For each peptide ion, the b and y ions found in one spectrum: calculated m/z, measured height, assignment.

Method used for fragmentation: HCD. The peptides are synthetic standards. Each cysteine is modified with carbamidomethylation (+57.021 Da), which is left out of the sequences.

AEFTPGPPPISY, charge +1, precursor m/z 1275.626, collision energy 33
-----
> 201.087 30 <b2>
> 348.155 30 <b3>
> 449.203 50 <b4>
> 479.250 60 <y4>
> 576.303 559 <y5>
> 603.277 30 <b6>
> 673.356 999 <y6>
> 700.330 30 <b7>
> 730.377 90 <y7>
> 797.383 20 <b8>
> 827.430 699 <y8>
> 928.477 60 <y9>
> 1007.520 30 <b10>
-----

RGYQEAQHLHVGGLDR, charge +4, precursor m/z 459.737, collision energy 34
-----
> 175.119 270 <y1>
> 214.130 70 <b2>
> 253.130 40 <b4^2+>
> 290.146 50 <y2>
> 308.674 20 <y6^2+>
> 317.651 30 <b5^2+>
> 335.186 20 <y9^3+>
> 377.193 360 <b3>
> 403.230 30 <y3>
> 407.535 20 <b10^3+>
> 433.746 40 <y8^2+>
> 460.251 220 <y4>
> 485.728 200 <b8^2+>
> 502.275 150 <y9^2+>
> 505.252 350 <b4>
> 517.273 999 <y5>
> 542.270 70 <b9^2+>
> 566.305 10 <y10^2+>
> 601.823 90 <y11^2+>
> 610.800 70 <b10^2+>
> 616.341 280 <y6>
> 634.294 250 <b5>
> 666.344 40 <y12^2+>
> 705.331 90 <b6>
> 753.400 340 <y7>
> 833.390 130 <b7>
> 866.484 130 <y8>
> 970.449 40 <b8>
> 1003.543 30 <y9>
> 1083.533 80 <b9>
-----

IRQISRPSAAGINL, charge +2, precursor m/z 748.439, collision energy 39
-----
> 132.102 50 <y1>
> 246.145 210 <y2>
> 270.192 160 <b2>
> 359.229 10 <y3>
> 398.251 60 <b3>
> 469.780 50 <b8^2+>
> 505.299 50 <b9^2+>
> 511.335 60 <b4>
> 540.817 30 <b10^2+>
> 569.328 150 <b11^2+>
> 598.367 40 <b5>
> 625.870 80 <b12^2+>
> 682.891 130 <b13^2+>
> 691.897 999 <y13^2+>
> 742.409 50 <y8>
> 754.468 50 <b6>
> 898.510 20 <y9>
> 985.543 100 <y10>
> 1098.627 100 <y11>
> 1137.649 20 <b11>
> 1226.685 260 <y12>
> 1250.733 20 <b12>
-----

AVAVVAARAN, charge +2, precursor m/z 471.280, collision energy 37
-----
> 133.061 30 <y1>
> 171.113 999 <b2>
> 204.098 10 <y2>
> 242.150 699 <b3>
> 301.174 10 <y6^2+>
> 341.218 150 <b4>
> 360.199 50 <y3>
> 431.236 170 <y4>
> 502.273 589 <y5>
> 601.342 879 <y6>
> 700.410 270 <y7>
> 771.447 519 <y8>
-----

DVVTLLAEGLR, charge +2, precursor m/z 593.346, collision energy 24
-----
> 175.119 70 <y1>
> 215.103 719 <b2>
> 288.203 40 <y2>
> 314.171 300 <b3>
> 345.224 210 <y3>
> 386.240 40 <y7^2+>
> 415.219 240 <b4>
> 436.764 50 <y8^2+>
> 474.267 280 <y4>
> 486.298 180 <y9^2+>
> 528.303 160 <b5>
> 545.304 799 <y5>
> 641.387 120 <b6>
> 658.388 939 <y6>
> 712.424 50 <b7>
> 771.472 460 <y7>
> 841.467 20 <b8>
> 872.520 999 <y8>
> 898.488 20 <b9>
> 971.588 440 <y9>
-----

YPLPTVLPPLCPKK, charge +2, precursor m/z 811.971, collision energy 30
-----
> 147.113 20 <y1>
> 261.123 619 <b2>
> 275.208 20 <y2>
> 372.261 150 <y3>
> 374.207 260 <b3>
> 420.244 20 <y7^2+>
> 471.260 30 <b4>
> 532.291 60 <y4>
> 572.308 20 <b5>
> 625.370 220 <y11^2+>
> 671.376 60 <b6>
> 681.913 40 <y12^2+>
> 730.439 30 <y13^2+>
> 742.428 60 <y6>
> 784.460 100 <b7>
> 839.481 999 <y7>
> 952.565 210 <y8>
> 1051.633 60 <y9>
> 1091.650 10 <b10>
> 1152.681 70 <y10>
> 1249.734 559 <y11>
> 1362.818 90 <y12>
-----

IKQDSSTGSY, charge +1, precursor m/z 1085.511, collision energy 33
-----
> 242.186 629 <b2>
> 370.245 999 <b3>
> 485.272 829 <b4>
> 572.304 500 <b5>
> 659.336 400 <b6>
> 760.384 579 <b7>
> 817.405 300 <b8>
> 844.332 629 <y8>
> 904.437 729 <b9>
> 972.427 869 <y9>
-----

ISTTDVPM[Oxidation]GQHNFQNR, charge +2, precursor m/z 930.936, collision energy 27
-----
> 175.119 32 <y1>
> 417.220 64 <y3>
> 518.246 161 <b5>
> 564.289 64 <y4>
> 617.314 129 <b6>
> 622.783 709 <y10^2+>
> 672.317 354 <y11^2+>
> 678.332 97 <y5>
> 729.831 32 <y12^2+>
> 780.355 97 <y13^2+>
> 815.391 161 <y6>
> 830.878 161 <y14^2+>
> 874.394 64 <y15^2+>
> 1000.471 129 <y8>
> 1244.559 999 <y10>
> 1343.627 64 <y11>
> 1458.654 32 <y12>
-----

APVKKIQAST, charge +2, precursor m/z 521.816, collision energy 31
-----
> 120.066 160 <y1>
> 169.097 320 <b2>
> 207.098 140 <y2>
> 268.166 120 <b3>
> 278.135 40 <y3>
> 383.253 240 <b7^2+>
> 396.261 110 <b4>
> 406.193 40 <y4>
> 418.771 230 <b8^2+>
> 437.771 90 <y8^2+>
> 462.287 410 <b9^2+>
> 486.298 999 <y9^2+>
> 519.277 30 <y5>
> 524.355 40 <b5>
> 637.440 80 <b6>
> 647.372 160 <y6>
> 765.498 190 <b7>
> 775.467 310 <y7>
> 836.535 120 <b8>
> 874.536 280 <y8>
> 923.567 30 <b9>
> 971.588 40 <y9>
-----